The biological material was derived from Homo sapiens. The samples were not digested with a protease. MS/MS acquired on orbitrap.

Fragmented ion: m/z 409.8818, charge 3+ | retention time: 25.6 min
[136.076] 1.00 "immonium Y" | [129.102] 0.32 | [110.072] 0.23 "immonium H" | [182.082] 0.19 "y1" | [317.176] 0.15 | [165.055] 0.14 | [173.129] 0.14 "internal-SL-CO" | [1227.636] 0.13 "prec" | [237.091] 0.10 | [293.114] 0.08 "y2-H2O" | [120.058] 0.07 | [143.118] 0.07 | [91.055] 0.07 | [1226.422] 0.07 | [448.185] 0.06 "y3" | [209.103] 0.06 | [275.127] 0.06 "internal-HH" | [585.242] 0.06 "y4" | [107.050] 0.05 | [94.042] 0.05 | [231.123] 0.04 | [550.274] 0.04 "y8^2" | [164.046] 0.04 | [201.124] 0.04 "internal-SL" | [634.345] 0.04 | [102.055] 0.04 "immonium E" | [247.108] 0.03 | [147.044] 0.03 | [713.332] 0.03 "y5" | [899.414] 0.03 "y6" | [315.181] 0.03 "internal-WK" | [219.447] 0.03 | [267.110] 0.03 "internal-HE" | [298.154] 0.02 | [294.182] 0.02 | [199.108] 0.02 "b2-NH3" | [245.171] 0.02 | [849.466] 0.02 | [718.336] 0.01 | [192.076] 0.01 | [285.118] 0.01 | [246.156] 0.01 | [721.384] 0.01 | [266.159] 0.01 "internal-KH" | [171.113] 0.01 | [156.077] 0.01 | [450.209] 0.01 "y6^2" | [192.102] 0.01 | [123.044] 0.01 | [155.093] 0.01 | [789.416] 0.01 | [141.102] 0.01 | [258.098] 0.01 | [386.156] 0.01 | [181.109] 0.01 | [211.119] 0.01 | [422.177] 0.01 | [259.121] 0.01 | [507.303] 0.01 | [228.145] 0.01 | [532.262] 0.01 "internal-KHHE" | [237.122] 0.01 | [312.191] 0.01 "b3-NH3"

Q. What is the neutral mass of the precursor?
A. The calculation (m/z − 1.00728) × 3 returns 1226.624 Da.

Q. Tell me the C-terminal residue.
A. Tyrosine, written Y.

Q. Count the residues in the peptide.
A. The peptide is 9 residues long.

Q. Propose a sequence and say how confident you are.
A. KSLWKHHEY
Confidence: 99%